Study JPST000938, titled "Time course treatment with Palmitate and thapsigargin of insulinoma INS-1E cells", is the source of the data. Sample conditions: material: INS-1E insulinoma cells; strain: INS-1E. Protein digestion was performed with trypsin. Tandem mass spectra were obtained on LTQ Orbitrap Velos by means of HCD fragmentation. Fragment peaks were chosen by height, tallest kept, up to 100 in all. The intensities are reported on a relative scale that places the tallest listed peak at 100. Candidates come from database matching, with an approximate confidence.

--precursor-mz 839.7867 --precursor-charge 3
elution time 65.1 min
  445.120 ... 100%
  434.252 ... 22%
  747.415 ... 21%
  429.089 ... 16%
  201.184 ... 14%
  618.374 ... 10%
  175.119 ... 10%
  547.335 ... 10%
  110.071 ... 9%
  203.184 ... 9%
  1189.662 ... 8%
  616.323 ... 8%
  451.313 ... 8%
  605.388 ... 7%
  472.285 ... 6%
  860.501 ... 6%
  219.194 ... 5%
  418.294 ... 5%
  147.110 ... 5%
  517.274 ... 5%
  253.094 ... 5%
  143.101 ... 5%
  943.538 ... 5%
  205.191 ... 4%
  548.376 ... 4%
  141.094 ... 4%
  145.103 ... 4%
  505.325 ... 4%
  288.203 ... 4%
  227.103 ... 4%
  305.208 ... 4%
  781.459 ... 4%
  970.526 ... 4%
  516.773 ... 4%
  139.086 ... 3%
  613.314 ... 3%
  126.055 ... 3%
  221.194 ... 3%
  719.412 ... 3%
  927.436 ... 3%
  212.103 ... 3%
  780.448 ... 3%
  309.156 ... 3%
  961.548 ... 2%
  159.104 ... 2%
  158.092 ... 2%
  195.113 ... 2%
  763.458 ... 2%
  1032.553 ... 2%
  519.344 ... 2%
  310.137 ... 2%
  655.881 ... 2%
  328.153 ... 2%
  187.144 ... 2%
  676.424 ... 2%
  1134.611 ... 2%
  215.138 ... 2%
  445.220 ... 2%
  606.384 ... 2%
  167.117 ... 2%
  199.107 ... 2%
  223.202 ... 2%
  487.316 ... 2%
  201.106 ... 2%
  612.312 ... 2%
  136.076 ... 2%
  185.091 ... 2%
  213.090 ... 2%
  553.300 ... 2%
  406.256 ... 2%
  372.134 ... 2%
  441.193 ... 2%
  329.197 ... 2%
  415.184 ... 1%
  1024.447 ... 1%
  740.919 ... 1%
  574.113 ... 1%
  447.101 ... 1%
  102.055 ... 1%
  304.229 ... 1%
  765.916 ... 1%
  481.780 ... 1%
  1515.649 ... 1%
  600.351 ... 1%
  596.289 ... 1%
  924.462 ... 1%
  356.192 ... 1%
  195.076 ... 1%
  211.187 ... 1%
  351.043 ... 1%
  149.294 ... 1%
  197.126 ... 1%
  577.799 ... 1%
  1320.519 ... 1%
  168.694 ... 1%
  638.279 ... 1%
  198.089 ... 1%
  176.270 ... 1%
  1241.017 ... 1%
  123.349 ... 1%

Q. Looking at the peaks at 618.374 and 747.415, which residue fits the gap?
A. The two peaks differ by 129.041; this matches glutamate (E), residue mass 129.043.

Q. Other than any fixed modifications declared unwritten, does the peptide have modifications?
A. Affirmative: an iTRAQ 8-plex tag on the N-terminus, carbamidomethylation on C13 and an iTRAQ 8-plex tag on K18.

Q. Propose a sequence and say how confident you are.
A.
1) [+304.2054]-ELAEITLDPPPNC[+57.0215]SAGPK[+304.2054], secure

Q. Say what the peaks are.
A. E immonium = 102.06, intact tag = 305.21, int. PPN = 309.16, int. DPP = 310.14, int. PNC[+57.0215] = 372.13, a1 = 406.26, b1 = 434.25, y1 = 451.31, a2 = 519.34, b2 = 547.34, y2 = 548.38, y3 = 605.39, y3 M+1 = 606.38, y9^2 = 616.32, b3 = 618.37, y4 = 676.42, a4 = 719.41, b4 = 747.42, y5 = 763.46, b5 = 860.50, b6-18 = 943.54, b6 = 961.55, b8 = 1189.66

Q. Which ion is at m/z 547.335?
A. Ion: b2. m/z: 547.335. Corresponds to the first 2 residues (EL), charge 1+.

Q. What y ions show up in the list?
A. y1, y2, y3, y4, y5 and y9.